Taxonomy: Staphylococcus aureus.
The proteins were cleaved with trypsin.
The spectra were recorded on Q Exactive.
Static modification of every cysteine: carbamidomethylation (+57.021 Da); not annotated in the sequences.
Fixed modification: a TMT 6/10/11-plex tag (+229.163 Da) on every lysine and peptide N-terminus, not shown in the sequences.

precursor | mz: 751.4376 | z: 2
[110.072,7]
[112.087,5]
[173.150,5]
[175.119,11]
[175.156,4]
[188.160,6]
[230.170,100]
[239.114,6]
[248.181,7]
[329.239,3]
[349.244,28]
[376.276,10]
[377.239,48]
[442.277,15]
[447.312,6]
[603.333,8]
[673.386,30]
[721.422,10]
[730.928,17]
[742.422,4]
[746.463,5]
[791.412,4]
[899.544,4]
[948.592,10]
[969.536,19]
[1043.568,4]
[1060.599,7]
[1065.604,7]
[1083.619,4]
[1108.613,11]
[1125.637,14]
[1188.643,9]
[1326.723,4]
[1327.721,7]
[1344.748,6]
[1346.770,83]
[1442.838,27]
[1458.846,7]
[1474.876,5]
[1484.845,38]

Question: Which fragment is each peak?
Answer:
| m/z | ion |
|---|---|
| 112.087 | immonium R-NH3 |
| 175.119 | y1 |
| 230.170 | intact tag |
| 349.244 | a1 |
| 377.239 | b1 |
| 442.277 | y4 |
| 603.333 | b3 |
| 791.412 | b5 |
| 899.544 | y8 |
| 1043.568 | b7-NH3 |
| 1060.599 | b7 |
| 1108.613 | y10-NH3 |
| 1125.637 | y10 |

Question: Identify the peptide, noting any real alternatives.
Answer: FPESTLRPLGR
Estimated confidence: firm

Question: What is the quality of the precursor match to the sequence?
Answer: Compared with the calculated m/z (751.4381), the error amounts to -0.6 ppm.

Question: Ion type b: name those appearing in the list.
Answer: b1, b3, b5 and b7.